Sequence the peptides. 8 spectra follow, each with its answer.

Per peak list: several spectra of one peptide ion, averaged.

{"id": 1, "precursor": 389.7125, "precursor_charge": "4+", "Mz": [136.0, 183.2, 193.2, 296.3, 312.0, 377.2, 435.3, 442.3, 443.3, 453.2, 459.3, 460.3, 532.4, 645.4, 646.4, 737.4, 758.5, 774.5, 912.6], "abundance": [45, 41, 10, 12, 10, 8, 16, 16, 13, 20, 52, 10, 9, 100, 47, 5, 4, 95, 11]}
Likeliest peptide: AHLPLLHEWHFR, probability 90%
Backbone bonds with an ion: 4 of 11
Annotation: y3+ 459.3, y4+ 645.4, y5+ 774.5, b5+ 532.4, y3-NH3+ 442.3, y3+ 13C 460.3, y4+ 13C 646.4

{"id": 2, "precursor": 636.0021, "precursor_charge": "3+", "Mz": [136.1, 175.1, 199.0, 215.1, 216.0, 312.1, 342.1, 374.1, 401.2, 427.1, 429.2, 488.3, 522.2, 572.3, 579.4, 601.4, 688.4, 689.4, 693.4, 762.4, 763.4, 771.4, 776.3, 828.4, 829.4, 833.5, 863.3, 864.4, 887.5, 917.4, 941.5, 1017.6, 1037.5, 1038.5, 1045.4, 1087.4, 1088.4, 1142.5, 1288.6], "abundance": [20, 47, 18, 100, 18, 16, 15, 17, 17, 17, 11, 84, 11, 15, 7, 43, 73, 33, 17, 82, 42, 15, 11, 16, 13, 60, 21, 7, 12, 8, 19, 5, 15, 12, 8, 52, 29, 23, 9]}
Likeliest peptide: ELSDYRPEDISLSLLR, probability 90%
Backbone bonds with an ion: 7 of 15
Annotation: y1+ 175.1, y3+ 401.2, y4+ 488.3, y5+ 601.4, y6+ 688.4, y9+ 1045.4, y10+ 1142.5, y10++ 572.3, b3-H2O+ 312.1, b4-H2O+ 427.1, b9-H2O+ 1087.4, b11-NH3+ 1288.6, a2+ 215.1, immonium Y 136.1, y6+ 13C 689.4, b9-H2O+ 13C 1088.4

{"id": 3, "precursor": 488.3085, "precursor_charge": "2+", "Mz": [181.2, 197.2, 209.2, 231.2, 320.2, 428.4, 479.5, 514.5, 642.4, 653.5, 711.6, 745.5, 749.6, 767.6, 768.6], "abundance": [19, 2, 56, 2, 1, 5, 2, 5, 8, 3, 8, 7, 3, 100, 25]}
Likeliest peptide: AHGPVLLLR, probability 90%
Backbone bonds with an ion: 2 of 8
Annotation: y4+ 514.5, y7+ 767.6, b2+ 209.2, y7-H2O+ 749.6, a2+ 181.2, y7+ 13C 768.6

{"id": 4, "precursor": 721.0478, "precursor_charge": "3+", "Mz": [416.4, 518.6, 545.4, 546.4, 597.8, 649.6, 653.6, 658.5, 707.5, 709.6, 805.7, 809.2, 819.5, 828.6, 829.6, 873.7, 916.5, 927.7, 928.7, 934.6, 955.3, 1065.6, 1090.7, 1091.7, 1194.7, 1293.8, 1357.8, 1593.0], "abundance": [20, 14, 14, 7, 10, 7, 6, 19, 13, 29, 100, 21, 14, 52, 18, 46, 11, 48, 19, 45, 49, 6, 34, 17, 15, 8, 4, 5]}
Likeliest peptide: DHGIEPGVEHYVGIIEVLGK, probability 99%
Backbone bonds with an ion: 10 of 19
Annotation: y4+ 416.4, y5+ 545.4, y6+ 658.5, y8+ 828.6, y9+ 927.7, y10+ 1090.7, y15++ 805.7, y18++ 955.3, b9+ 934.6, b15++ 809.2, b16++ 873.7, b18+++ 653.6, y15-NH3+ 1593.0, b9-H2O+ 916.5, y8+ 13C 829.6, y9+ 13C 928.7, y10+ 13C 1091.7

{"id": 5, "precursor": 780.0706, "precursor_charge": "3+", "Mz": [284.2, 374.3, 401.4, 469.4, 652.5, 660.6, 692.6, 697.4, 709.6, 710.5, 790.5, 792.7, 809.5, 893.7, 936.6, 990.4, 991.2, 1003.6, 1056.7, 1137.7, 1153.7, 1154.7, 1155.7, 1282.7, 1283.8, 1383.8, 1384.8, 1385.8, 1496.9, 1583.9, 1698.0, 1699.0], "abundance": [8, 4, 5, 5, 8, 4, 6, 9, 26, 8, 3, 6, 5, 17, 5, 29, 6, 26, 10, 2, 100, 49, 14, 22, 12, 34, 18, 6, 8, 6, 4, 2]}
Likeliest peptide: C(+57.02)AQPIANSLTEPYIAGHNILR, probability 99%
Backbone bonds with an ion: 11 of 20
Annotation: y3+ 401.4, y5+ 652.5, y6+ 709.6, y8+ 893.7, y9+ 1056.7, y10+ 1153.7, y12+ 1383.8, y13+ 1496.9, y14+ 1583.9, y14++ 792.7, y15+ 1698.0, y18++ 990.4, y18+++ 660.6, y19-H2O+++ 697.4, y11+ or b12+ 1282.7, y6+ 13C 710.5, y10+ 13C 1154.7, y12+ 13C 1384.8, y15+ 13C 1699.0

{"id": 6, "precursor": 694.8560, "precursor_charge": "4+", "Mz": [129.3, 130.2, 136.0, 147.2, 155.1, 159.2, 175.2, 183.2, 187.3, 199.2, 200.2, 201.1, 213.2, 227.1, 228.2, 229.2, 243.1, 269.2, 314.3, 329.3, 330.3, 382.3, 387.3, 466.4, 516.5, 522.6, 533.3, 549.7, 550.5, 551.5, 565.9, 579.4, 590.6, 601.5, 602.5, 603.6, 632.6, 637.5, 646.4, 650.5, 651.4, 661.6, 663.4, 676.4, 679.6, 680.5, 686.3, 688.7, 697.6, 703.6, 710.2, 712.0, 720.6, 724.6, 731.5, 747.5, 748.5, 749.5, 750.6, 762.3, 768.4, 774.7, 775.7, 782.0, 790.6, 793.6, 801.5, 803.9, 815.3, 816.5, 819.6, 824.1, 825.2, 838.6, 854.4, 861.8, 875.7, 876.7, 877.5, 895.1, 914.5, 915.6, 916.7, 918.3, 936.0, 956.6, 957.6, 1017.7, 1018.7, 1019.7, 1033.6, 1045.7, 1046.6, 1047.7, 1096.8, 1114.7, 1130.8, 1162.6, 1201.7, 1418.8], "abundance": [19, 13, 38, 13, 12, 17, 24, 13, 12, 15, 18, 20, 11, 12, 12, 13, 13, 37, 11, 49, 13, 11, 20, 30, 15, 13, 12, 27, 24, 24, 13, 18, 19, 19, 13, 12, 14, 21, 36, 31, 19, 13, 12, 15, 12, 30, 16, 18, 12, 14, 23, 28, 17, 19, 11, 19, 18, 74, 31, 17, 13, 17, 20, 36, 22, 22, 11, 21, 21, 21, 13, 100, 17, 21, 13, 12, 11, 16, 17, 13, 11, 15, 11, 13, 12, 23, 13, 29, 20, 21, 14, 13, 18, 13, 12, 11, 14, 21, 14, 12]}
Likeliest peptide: AGATHLVVPGNLPMGC(+57.02)SSAYLTLHPGR, probability 99%
Backbone bonds with an ion: 17 of 26
Annotation: y1+ 175.2, y3+ 329.3, y4+ 466.4, y5+ 579.4, y6+ 680.5, y7+ 793.6, y8+ 956.6, y10+ 1114.7, y11+ 1201.7, y13+ 1418.8, y14++ 775.7, y15++ 824.1, b3+ 200.2, b7+ 650.5, b8+ 749.5, b11+ 1017.7, b12+ 1130.8, b12++ 565.9, b18++ 875.7, y6-NH3+ 663.4, b6-H2O+ 533.3, b8-H2O+ 731.5, y13++ or y20+++ 710.2, immonium Y 136.0, b8+ 13C 750.6, y8+ 13C 957.6, b11+ 13C 1018.7

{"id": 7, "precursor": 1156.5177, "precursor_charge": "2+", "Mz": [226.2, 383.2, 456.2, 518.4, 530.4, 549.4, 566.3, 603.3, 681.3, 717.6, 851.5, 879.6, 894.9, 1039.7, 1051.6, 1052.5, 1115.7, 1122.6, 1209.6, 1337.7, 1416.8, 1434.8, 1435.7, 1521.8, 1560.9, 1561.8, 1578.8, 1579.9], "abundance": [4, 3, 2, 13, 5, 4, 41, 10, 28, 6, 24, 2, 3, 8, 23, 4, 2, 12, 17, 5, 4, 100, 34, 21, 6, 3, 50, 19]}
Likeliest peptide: DTPC(+57.02)FLGSPQSASLAVDC(+57.02)GSSR, probability 90%
Backbone bonds with an ion: 10 of 21
Annotation: y5+ 566.3, y6+ 681.3, y8+ 851.5, y10+ 1051.6, y11+ 1122.6, y12+ 1209.6, y13+ 1337.7, y14+ 1434.8, y15+ 1521.8, y16+ 1578.8, y5-NH3+ 549.4, y14-H2O+ 1416.8, y16-H2O+ 1560.9, y20-H2O++ 1039.7, b4-H2O+ 456.2, b5-H2O+ 603.3, y10+ 13C 1052.5, y14+ 13C 1435.7, y16+ 13C 1579.9

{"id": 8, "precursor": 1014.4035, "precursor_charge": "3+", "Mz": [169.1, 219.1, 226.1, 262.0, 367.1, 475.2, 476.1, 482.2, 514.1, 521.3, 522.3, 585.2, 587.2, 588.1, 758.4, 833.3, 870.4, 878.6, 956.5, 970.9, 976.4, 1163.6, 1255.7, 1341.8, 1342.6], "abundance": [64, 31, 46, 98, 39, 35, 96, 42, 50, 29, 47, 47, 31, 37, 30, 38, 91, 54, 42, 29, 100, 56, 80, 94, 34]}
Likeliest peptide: DPM(+15.99)ATAIDIGEHSYNEDSDDEDEDVDK, probability 90%
Backbone bonds with an ion: 7 of 26
Annotation: y2+ 262.0, y4+ 476.1, y16++ 956.5, y20++ 1163.6, y22++ 1255.7, y24++ 1341.8, y26+++ 976.4, b5-H2O+ 514.1, b6-H2O+ 585.2

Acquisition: In terms of species, the sample is from Zea mays. The technique used to fragment the peptides was HCD. Fragments were measured at unit resolution, so match them within 0.5 m/z.